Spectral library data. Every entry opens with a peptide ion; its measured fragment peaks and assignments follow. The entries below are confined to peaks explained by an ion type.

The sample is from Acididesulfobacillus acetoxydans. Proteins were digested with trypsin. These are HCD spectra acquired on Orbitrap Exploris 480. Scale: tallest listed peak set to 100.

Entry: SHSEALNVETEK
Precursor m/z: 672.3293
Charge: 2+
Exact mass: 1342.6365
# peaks
102.056 / 5 Imm-E
110.072 / 8 Imm-H
129.103 / 12 y1-H2O
130.087 / 4 y1-NH3
147.113 / 9 y1
197.104 / 17 a2
207.089 / 3 b2-H2O
225.100 / 100 b2
258.146 / 6 y2-H2O
276.156 / 5 y2
294.121 / 5 b3-H2O
312.130 / 15 b3
377.206 / 16 y3
423.164 / 5 b4-H2O
441.176 / 5 b4
488.235 / 4 y4-H2O
506.245 / 10 y4
512.213 / 11 b5
605.312 / 9 y5
619.804 / 8 y11-H2O 2+
625.294 / 8 b6
628.814 / 20 y11 2+
663.323 / 24 p-H2O 2+
719.364 / 10 y6
739.342 / 10 b7
820.401 / 5 b8-H2O
832.442 / 13 y7
838.409 / 6 b8
903.489 / 16 y8
967.456 / 4 b9
1014.497 / 3 y9-H2O
1032.532 / 21 y9
1101.543 / 6 y10-H2O
1119.558 / 79 y10
1180.515 / 2 b11-NH3
1197.562 / 3 b11
$$$$
Conf.: 99%